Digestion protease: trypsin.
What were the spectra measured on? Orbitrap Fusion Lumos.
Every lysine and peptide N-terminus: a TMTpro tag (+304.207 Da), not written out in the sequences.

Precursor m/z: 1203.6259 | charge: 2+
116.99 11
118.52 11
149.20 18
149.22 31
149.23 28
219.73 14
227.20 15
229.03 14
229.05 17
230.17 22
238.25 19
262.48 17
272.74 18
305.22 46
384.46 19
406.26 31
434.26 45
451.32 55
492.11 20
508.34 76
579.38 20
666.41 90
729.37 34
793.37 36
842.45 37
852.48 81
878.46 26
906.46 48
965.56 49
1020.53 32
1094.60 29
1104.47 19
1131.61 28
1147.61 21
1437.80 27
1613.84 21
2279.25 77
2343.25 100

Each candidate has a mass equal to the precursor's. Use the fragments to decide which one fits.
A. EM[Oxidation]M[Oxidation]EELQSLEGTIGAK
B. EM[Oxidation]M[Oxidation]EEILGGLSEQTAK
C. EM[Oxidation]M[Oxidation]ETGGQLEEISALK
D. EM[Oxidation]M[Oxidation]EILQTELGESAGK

Result: D, EM[Oxidation]M[Oxidation]EILQTELGESAGK. Matches among the b and y ions: 3 for A, 2 for B, 2 for C and 8 for D.

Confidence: 99%
Identified fragments: 666.41 = y4, 852.48 = y6, 508.34 = y2, 451.32 = y1, 965.56 = y7, 906.46 = b5-CH4SO, 305.22 = cleaved tag, 434.26 = b1, 793.37 = b4-CH4SO, 406.26 = a1, 1094.60 = y8, 1147.61 = b7-CH4SO, 579.38 = y3